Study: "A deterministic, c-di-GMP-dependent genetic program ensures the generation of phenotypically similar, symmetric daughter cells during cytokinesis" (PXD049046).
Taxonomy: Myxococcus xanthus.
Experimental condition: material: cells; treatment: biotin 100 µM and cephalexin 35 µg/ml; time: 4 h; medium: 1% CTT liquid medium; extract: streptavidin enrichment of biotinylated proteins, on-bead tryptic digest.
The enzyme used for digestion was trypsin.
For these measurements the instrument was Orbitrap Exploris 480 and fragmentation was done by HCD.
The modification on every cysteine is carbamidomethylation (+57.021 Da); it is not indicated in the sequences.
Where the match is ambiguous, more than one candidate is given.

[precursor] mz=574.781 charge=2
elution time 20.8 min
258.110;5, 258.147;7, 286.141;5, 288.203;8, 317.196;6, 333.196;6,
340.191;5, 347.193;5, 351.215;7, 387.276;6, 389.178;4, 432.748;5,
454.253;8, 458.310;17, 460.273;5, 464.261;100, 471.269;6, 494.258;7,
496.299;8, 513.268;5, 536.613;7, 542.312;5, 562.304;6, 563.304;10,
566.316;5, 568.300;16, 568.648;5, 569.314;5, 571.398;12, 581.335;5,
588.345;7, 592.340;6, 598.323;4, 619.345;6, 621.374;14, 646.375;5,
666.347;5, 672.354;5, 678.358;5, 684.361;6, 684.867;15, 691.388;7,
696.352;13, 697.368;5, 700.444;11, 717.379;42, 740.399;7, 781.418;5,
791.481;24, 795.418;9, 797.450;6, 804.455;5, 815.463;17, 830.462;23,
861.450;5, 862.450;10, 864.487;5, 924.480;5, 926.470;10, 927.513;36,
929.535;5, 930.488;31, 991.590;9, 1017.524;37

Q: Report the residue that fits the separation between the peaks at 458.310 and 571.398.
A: The gap amounts to 113.088; the matching residue is leucine or isoleucine (L/I) at residue mass 113.084.

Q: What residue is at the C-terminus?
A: Arginine, R.

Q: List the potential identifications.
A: MSDDELAVIR (0.90)

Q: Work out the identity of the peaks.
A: 288.203 = y2, 387.276 = y3, 458.310 = y4, 571.398 = y5, 700.444 = y6, 815.463 = y7, 930.488 = y8, 1017.524 = y9, 797.450 = y7-H2O
Further peaks fit a co-eluting peptide: LAGHFASLEVQNHAAR, 3+, precursor 574.30. Ions: 317.196 = y3, 454.253 = y4, 568.300 = y5, 696.352 = y6, 795.418 = y7, 926.470 = b9